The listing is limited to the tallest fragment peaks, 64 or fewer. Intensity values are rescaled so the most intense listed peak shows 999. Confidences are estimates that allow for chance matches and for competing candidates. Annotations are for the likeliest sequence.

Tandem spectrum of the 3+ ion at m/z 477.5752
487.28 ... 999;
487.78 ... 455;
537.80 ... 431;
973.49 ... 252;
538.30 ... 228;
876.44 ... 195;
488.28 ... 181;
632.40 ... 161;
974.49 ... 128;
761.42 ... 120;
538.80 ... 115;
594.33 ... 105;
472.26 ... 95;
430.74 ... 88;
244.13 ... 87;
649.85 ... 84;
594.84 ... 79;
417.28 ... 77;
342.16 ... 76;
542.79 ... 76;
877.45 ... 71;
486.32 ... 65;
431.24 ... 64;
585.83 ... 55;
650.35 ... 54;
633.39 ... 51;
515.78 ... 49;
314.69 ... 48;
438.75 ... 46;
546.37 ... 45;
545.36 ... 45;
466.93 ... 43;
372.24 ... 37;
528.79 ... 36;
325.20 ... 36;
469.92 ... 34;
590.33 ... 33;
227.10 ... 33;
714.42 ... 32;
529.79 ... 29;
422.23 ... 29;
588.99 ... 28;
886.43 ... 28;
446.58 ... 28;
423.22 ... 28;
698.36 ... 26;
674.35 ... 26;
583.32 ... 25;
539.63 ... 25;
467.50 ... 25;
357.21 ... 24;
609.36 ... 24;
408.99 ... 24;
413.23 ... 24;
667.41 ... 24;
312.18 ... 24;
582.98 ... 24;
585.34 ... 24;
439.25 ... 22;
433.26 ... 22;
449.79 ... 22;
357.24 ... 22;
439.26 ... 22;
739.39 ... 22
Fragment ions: [(417.28, "y3 +ERL"), (545.36, "y4 +K"), (632.40, "y5 +S"), (761.42, "y6 +E"), (876.44, "y7 +D"), (438.75, "y7(2+)"), (973.49, "y8 +P"), (487.28, "y8(2+)"), (537.80, "y9(2+) +T"), (594.33, "y10(2+) +L"), (244.13, "b2 +DQ"), (357.21, "b3 +L"), (886.43, "b8"), (227.10, "b2-NH3"), (633.39, "y5+i"), (877.45, "y7+i"), (974.49, "y8+i")]
Putative IDs: {"DQLTPDESKERL": "99%"}
Modifications: none
Formula: C59H99N17O24
Theoretical neutral mass: 1429.7049 Da
Precursor error: -0.8 ppm
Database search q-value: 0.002
Neutral mass: 1429.704 Da
Order not fixed by the main ion series: D1-Q2, E10-L12

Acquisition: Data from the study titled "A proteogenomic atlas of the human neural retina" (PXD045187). In terms of species, the sample is from Homo sapiens. Experimental condition: material: neural retina; clinical group: healthy (no visual impairment). Enzyme: chymotrypsin. Source instrument: timsTOF Pro 2. Fragment masses are of low resolution, good to about 0.5 m/z.